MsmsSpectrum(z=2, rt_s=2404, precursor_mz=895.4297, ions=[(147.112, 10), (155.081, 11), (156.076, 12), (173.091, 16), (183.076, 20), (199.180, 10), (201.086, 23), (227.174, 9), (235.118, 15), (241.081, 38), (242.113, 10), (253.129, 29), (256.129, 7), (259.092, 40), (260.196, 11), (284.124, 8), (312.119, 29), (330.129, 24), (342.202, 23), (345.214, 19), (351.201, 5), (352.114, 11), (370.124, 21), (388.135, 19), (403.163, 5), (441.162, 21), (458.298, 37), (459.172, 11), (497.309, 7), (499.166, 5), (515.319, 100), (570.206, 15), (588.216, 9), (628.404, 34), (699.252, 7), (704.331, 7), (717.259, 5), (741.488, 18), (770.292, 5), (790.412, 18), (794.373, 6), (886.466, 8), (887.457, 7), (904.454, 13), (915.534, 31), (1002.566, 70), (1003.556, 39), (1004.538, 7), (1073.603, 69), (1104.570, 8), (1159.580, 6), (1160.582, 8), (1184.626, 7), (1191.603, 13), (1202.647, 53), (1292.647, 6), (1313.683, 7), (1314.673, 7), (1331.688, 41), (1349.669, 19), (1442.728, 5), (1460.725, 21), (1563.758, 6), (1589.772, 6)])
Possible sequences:
1. EAEEEEASC(pam)LLGPTLK (prob. 90%)
Chemical formula: C75H124N18O30S
Share of listed intensity explained: 74%
Residues whose order the peaks leave open: E1-A2, P13-T14
Interpreted peaks:
mz,ion
147.112,y(1)
155.081,internal-GP
173.091,a(2)
183.076,b(2)-18
199.180,internal-LL-28
201.086,b(2)
227.174,internal-LL
241.081,internal-EE-18
256.129,internal-GPT
259.092,internal-EE
260.196,y(2)
312.119,b(3)-18
330.129,b(3)
370.124,internal-EEE-18
388.135,internal-EEE
441.162,b(4)-18
458.298,y(4)
459.172,b(4)
497.309,y(5)-18
515.319,y(5)
570.206,b(5)-18
588.216,b(5)
628.404,y(6)
699.252,b(6)-18
717.259,b(6)
741.488,y(7)
770.292,b(7)-18
915.534,y(8)
1002.566,y(9)
1073.603,y(10)
1184.626,y(11)-18
1202.647,y(11)
1313.683,y(12)-18
1314.673,y(12)-17
1331.688,y(12)
1442.728,y(13)-18
1460.725,y(13)
1589.772,y(14)

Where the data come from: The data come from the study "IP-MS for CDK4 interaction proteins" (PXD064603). The sample was taken from Homo sapiens. The sample was digested using trypsin. Peptides were fragmented with HCD and the spectra were recorded on Orbitrap Fusion Lumos.